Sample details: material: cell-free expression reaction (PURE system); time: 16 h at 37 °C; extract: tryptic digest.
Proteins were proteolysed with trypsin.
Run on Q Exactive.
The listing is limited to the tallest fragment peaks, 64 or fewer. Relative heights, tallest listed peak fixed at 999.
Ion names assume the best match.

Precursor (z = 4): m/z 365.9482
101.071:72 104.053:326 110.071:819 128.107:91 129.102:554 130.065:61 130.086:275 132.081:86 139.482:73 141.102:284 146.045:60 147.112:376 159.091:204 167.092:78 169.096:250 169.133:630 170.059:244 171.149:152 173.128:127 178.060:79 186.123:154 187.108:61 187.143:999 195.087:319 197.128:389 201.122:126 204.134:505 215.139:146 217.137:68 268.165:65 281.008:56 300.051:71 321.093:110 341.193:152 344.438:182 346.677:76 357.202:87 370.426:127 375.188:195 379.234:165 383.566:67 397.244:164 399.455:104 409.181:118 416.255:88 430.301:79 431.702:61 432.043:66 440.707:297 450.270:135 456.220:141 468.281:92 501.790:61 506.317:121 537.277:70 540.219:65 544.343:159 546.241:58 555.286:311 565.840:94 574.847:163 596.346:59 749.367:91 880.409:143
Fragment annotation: 147.112: y1, 204.134: y2, 341.193: y3, 456.220: y4, 555.286: y5, 346.677: y6^2, 749.367: y7, 375.188: y7^2, 880.409: y8, 440.707: y8^2, 169.096: b2, 268.165: b3, 468.281: b5, 129.102: y1-H2O, 130.086: y1-NH3, 186.123: y2-H2O, 187.108: y2-NH3, 537.277: y5-H2O, 431.702: y8-H2O^2, 450.270: b5-H2O, 141.102: a2, 167.092: int GH-CO, 169.133: int PV-CO, 173.128: int VT-CO, 187.143: int TI-CO, 195.087: int GH, 197.128: int PV, 201.122: int VT, 215.139: int TI, 397.244: int PVVT, 409.181: int GHVD, 104.053: M immonium, 110.071: H immonium
Possible sequences: {"APVVTIMGHVDHGK": "99%"}
Mods: none | Calculated mass: 1459.7606 Da | Mass error: +2.1 ppm | Backbone bonds with an ion: 11 of 13 | Protein match: Translation initiation factor IF-2 (infB, P0A706) | Protein positions: 391-404 | Measured neutral mass: 1459.764 Da | Order taken from the database: A1-P2, V4-T5